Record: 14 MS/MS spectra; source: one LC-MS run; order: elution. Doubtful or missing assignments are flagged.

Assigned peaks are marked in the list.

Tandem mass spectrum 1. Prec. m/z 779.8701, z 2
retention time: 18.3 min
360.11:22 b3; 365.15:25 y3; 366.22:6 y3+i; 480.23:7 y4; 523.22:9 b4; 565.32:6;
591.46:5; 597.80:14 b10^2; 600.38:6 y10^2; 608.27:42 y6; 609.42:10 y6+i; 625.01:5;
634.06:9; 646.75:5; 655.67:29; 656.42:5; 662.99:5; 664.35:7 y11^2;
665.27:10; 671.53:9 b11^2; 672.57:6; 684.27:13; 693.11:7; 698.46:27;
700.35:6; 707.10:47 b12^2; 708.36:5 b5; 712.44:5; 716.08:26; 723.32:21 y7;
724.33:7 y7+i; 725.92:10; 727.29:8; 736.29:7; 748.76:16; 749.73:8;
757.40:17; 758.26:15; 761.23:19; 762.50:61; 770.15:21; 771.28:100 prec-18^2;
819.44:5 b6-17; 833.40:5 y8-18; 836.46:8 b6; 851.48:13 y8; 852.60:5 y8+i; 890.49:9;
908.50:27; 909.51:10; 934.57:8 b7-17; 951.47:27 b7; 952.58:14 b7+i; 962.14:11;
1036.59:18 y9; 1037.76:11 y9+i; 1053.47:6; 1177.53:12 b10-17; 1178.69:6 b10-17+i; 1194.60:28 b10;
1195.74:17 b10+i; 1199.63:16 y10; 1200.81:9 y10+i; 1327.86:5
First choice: C(cam)AQYK(cam)KDGADFAK (possible, 60%) or C(cam)AQYKK(cam)DGADFAK (unlikely, 10%)
Same sequence; the site is what is uncertain.

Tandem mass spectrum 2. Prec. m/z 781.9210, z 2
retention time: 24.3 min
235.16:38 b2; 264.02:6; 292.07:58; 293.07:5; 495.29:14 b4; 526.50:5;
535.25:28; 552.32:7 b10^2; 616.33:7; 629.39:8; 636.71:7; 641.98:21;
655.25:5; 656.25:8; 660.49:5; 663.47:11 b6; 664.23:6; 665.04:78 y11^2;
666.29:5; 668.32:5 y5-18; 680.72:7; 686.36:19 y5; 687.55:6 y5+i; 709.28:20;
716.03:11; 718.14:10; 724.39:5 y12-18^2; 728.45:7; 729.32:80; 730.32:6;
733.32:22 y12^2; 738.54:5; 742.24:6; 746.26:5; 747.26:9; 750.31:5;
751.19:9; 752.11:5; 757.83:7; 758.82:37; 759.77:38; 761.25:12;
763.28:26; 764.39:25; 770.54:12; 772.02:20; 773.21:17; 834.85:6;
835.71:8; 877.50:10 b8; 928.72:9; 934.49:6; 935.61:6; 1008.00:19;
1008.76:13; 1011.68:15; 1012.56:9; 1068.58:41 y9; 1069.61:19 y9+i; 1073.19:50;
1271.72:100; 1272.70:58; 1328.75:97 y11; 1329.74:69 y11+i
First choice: PHPYPALTPEQK(cam)K (possible, 50%) or PHPYPALTPE(cam)QKK (unlikely, 20%)
Same sequence; the site is what is uncertain.

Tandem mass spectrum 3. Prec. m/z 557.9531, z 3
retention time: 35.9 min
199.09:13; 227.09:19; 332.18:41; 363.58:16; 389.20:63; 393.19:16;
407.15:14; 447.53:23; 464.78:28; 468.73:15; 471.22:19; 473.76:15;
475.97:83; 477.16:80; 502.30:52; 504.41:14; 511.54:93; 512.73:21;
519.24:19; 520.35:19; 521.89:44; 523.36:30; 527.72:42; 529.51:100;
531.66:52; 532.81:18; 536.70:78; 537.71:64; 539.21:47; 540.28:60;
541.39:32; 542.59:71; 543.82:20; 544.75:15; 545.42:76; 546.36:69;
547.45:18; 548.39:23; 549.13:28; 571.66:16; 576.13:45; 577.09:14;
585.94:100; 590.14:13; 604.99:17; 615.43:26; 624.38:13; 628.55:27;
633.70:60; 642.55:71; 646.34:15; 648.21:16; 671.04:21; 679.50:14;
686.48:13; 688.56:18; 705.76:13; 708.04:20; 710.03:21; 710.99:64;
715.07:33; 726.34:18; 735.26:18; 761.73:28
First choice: no peptide assigned

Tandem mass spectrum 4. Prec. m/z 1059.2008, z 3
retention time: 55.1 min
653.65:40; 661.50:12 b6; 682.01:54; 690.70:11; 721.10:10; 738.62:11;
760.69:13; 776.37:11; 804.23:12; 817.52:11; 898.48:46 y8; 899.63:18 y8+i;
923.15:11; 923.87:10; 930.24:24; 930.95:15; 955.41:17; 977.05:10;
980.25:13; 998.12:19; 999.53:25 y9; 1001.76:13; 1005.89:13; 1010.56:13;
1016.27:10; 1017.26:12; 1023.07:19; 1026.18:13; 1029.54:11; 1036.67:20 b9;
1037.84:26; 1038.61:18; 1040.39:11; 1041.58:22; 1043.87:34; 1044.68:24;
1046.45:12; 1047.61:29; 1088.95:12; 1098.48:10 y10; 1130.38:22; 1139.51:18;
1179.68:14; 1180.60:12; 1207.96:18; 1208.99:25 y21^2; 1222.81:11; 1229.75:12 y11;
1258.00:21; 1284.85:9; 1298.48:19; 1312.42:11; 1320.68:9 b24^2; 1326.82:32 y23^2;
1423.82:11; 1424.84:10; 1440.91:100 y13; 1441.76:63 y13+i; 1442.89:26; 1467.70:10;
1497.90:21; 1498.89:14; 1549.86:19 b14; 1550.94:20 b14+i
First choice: ALSDHHVYLEGTLLK(cm)PNMVTPGHAC(cam)TQK (unlikely, 35%)

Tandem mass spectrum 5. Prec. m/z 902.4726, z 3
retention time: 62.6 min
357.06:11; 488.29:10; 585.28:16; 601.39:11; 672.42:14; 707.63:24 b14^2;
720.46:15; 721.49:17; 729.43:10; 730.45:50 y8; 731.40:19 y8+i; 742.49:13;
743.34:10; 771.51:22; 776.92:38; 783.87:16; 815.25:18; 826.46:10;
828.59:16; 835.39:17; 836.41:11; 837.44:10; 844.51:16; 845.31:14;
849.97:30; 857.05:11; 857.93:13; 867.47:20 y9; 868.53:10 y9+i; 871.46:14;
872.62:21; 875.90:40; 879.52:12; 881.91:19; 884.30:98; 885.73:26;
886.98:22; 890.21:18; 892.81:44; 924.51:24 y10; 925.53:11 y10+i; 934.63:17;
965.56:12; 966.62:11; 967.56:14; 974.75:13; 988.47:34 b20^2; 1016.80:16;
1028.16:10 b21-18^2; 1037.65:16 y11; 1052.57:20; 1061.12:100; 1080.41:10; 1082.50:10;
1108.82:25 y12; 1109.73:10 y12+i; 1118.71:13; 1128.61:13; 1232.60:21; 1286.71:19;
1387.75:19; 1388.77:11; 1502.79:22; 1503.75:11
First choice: ALDLDPSK(cm)TNVSGGAIALGHPLGGSGSR (unlikely, 30%)

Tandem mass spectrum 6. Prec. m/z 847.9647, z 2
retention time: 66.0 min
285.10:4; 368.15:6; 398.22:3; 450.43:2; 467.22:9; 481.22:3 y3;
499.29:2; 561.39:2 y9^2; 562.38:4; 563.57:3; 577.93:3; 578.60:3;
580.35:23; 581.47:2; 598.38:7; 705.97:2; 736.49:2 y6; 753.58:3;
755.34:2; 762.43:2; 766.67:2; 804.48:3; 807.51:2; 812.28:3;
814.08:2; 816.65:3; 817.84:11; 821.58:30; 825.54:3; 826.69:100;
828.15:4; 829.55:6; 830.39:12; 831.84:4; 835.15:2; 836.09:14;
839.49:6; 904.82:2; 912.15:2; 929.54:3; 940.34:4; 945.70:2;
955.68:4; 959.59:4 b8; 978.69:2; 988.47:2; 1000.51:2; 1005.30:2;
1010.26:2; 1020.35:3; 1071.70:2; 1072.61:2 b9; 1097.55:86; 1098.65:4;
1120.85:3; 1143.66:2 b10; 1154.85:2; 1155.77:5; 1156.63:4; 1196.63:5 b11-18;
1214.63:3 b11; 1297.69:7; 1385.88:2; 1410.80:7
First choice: ALELFRNDIAAKYK(carb) (possible, 45%) or ALELFRNDIAAK(carb)YK (possible, 40%)
Same sequence; the site is what is uncertain.

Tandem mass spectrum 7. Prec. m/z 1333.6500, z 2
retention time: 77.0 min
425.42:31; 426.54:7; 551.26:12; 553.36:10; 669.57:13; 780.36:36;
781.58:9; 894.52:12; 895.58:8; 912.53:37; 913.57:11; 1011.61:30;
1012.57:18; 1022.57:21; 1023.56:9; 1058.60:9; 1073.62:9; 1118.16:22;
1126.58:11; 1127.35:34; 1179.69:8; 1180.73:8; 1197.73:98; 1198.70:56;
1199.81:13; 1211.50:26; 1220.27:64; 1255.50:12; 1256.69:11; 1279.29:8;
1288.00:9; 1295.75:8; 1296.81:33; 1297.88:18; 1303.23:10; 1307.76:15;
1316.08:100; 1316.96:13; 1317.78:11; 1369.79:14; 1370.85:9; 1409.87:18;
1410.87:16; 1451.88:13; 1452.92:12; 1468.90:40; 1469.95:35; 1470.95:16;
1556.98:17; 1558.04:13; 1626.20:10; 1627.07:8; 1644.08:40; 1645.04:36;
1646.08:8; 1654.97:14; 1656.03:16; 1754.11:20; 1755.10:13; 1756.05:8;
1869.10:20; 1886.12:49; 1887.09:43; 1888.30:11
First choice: no reliable match

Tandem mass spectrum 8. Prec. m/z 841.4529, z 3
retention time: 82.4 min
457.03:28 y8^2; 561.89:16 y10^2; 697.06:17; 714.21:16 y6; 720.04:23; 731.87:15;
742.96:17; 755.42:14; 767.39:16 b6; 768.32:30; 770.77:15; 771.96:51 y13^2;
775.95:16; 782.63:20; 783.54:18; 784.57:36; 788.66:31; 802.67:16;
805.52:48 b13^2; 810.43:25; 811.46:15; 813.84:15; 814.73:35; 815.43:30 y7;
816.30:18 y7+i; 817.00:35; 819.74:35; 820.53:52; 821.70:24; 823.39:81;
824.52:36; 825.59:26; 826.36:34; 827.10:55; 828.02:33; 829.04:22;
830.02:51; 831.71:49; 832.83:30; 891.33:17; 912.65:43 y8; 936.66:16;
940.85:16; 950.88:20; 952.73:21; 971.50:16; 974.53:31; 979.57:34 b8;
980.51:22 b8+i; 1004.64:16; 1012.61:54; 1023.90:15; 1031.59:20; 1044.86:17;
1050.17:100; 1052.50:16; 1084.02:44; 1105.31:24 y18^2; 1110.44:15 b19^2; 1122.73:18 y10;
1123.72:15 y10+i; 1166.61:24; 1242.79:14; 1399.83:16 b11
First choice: LAQQYYLVYQEPIPTAQLVQR at M+1 (likely, 65%)

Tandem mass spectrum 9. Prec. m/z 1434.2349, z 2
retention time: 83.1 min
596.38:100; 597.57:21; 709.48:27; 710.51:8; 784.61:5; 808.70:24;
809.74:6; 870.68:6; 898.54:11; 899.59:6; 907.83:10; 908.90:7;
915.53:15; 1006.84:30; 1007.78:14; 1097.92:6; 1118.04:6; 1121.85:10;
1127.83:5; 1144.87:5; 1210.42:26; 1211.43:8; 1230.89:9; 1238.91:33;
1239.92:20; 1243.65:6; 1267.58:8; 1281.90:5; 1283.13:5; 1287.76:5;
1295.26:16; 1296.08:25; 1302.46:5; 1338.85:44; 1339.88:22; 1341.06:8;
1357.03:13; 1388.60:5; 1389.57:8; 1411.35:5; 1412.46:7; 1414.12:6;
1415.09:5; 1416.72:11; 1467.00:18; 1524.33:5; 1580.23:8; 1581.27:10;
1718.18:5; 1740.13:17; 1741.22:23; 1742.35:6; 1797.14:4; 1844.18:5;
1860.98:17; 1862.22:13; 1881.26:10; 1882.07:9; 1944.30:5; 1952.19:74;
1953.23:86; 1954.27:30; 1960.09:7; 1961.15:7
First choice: not identified

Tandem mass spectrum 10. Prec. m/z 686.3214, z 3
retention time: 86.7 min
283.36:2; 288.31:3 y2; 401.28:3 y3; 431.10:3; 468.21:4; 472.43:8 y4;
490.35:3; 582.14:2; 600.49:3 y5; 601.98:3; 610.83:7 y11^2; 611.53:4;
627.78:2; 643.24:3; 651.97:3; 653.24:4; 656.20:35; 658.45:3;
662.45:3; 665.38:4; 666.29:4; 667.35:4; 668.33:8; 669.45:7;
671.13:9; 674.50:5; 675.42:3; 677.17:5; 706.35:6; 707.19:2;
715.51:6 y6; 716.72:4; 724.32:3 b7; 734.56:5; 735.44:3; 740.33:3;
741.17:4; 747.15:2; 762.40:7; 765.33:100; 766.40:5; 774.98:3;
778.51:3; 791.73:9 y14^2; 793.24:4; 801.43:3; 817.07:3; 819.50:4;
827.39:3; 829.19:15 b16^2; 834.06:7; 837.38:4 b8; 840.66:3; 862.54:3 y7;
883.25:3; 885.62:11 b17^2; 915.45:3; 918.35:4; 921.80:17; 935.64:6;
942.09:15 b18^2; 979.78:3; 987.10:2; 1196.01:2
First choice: STN(deam)GDTFLGGEDFDQALLR (probable, 90%)
Mods: deamidation on N3 | Theoretical neutral mass: 2055.9385 Da | Error: +1.9 ppm | Backbone bonds with an ion: 10 of 18

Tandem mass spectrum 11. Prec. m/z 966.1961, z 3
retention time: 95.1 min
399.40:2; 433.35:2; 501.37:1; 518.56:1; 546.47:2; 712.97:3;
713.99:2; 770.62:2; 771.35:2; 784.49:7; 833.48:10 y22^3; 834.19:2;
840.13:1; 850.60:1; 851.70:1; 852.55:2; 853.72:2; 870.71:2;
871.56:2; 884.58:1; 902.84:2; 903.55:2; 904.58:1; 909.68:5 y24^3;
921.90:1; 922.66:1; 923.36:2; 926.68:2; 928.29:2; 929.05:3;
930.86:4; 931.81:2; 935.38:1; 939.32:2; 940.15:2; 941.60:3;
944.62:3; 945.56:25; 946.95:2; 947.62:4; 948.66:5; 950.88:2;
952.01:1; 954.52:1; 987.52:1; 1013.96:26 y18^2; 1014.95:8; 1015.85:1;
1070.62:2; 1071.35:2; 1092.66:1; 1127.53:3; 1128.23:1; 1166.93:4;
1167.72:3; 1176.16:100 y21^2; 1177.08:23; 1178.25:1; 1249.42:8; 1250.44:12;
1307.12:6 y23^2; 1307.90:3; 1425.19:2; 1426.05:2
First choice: LGLDFPNLPYLIDGSHKITQSN(deam)AILR (unlikely, 15%) or LGLDFPN(deam)LPYLIDGSHKITQSNAILR (unlikely, 10%) or LGLDFPNLPYLIDGSHKITQ(deam)SNAILR (unlikely, 10%)
Same sequence; the site is what is uncertain.

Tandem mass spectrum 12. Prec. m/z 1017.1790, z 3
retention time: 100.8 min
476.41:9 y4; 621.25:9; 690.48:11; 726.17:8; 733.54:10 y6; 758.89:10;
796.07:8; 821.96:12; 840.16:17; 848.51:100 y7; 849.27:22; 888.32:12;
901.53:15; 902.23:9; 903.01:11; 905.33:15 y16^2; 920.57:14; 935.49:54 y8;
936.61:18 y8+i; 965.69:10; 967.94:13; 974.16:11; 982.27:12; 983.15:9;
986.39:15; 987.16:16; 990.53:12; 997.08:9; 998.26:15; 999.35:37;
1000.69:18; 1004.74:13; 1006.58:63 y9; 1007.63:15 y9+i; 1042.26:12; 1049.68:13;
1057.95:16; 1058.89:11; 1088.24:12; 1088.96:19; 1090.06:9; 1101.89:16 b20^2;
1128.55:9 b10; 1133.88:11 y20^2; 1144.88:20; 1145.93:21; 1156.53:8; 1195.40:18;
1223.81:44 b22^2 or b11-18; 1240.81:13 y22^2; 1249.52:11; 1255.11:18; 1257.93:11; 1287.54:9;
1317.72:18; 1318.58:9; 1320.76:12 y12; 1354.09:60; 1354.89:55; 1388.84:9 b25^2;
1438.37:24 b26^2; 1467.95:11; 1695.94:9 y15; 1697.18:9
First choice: VLELDN(deam)VKSEIIPMFSNLASDEQDSVR (possible, 55%) or VLELDNVKSEIIPMFSNLASDEQDSVR at M+1 (unlikely, 15%) or VLELDNVKSEIIPMFSN(deam)LASDEQDSVR (unlikely, 5%)

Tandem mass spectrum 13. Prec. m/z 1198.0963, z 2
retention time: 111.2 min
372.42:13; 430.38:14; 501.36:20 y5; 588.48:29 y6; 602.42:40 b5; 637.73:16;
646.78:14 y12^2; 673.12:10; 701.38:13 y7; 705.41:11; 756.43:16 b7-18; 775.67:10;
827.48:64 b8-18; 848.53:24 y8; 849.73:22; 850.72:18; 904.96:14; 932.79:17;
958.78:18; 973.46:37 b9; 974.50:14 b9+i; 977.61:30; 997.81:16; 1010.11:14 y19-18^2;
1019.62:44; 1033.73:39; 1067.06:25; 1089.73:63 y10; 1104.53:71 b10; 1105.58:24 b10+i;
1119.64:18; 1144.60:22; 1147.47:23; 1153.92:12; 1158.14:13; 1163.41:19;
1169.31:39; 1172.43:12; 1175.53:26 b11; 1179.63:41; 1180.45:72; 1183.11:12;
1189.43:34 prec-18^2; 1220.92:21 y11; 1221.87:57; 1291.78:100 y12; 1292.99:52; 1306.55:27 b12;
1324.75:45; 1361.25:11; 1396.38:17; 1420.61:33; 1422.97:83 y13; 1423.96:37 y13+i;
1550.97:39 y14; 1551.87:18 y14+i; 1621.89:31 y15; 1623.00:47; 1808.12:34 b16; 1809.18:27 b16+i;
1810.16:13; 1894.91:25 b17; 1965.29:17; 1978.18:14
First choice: (cam)-VAMQDATAQMAMLQFISSGLPK (possible, 60%) or VAM(cam)QDATAQMAMLQFISSGLPK (unlikely, 5%) or VAMQD(cam)ATAQMAMLQFISSGLPK (unlikely, 5%)
Same sequence; the site is what is uncertain.

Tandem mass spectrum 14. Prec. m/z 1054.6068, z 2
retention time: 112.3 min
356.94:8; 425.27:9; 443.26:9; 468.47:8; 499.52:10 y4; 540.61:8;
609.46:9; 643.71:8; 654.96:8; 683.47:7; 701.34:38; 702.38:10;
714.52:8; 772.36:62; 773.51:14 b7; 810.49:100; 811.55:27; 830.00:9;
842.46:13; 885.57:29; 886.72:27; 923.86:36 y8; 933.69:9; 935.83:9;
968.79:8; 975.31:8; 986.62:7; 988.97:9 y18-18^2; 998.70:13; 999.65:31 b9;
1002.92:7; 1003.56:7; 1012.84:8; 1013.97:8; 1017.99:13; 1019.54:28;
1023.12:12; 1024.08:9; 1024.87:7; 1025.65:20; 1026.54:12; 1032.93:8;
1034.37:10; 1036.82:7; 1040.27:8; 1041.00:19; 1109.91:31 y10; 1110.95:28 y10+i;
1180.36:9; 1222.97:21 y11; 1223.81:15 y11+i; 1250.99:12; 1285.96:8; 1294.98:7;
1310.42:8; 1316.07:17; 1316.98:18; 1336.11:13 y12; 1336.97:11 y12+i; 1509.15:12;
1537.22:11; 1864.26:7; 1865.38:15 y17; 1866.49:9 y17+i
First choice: (carb)-AELSEEALLSVLPTIRVPK (likely, 80%)

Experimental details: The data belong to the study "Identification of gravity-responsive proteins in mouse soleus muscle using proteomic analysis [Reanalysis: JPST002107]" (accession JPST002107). The biological source of the sample is Mus musculus. Proteomic study of mouse soleus muscle under altered gravity (spaceflight, hypergravity and hindlimb unloading) to find gravity-responsive proteins linked to muscle and bone loss. Muscles from male C57BL/6J mice were analysed against matched controls, and soluble and insoluble protein fractions appear to have been measured separately. Digestion was done with trypsin. Spectra were recorded on LTQ Orbitrap Elite using CID fragmentation. Fragments were measured at unit resolution, so match them within 0.5 m/z.